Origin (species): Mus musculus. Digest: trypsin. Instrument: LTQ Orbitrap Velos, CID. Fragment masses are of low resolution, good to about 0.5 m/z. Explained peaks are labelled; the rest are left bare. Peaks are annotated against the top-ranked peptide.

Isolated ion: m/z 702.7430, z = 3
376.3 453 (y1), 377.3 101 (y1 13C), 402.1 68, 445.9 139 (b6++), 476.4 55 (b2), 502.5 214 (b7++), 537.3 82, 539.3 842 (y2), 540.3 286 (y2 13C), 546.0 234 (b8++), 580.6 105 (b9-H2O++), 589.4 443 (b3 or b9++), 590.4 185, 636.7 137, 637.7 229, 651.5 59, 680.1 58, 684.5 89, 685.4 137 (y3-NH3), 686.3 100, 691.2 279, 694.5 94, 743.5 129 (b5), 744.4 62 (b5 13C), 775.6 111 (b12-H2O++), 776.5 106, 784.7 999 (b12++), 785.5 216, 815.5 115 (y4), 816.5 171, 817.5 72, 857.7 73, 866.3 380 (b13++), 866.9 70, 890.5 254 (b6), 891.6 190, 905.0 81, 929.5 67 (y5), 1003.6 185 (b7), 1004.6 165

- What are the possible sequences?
  1. [TMT6plex]-VFLPGFLSSNLYYK[TMT6plex] - 99%

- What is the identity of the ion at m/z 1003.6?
  You are looking at b7 at m/z 1003.6, which corresponds to the first 7 residues (VFLPGFL), charge 1+.

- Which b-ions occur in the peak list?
  b2, b5, b6, b7, b8, b12 and b13.

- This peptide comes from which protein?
  A-kinase anchor protein 10, mitochondrial (Akap10, O88845), residues 490 to 503.

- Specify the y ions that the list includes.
  y1, y2, y4 and y5.